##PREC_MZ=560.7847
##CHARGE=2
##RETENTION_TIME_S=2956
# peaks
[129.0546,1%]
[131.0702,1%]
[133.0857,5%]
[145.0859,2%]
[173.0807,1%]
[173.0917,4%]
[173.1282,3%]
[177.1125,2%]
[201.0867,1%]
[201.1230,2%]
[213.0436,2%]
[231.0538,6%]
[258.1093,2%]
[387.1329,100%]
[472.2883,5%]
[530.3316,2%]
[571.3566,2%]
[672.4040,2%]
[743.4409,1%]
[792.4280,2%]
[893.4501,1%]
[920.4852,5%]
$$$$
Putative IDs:
#1 AEGADFAQLAK (0.90)
Mods: none
Formula: C49H77N13O17
Theoretical neutral mass: 1119.5560 Da
Matched intensity: 11%
Bond coverage: 4 of 10
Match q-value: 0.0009
Source protein: Foldase protein PrsA (prsA, Q97R51)
Protein's organism: Streptococcus pneumoniae
Neutral mass: 1119.555 Da
Peak assignments: 530.3316 y5, 792.4280 y7, 920.4852 y9, 201.0867 b2, 258.1093 b3, 201.1230 y2-17, 173.0917 a2

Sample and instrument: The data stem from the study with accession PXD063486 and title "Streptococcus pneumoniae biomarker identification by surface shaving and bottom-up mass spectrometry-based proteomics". The sample under study is from Streptococcus pneumoniae. Sample details: strain: CCUG 17113; material: intact cells (surface-shaved peptides); medium: Columbia agar with 5% horse blood; time: 18 h (stationary phase); extract: trypsin surface shaving; method: Orbitrap Fusion Lumos, DDA. Protease for the digest: trypsin.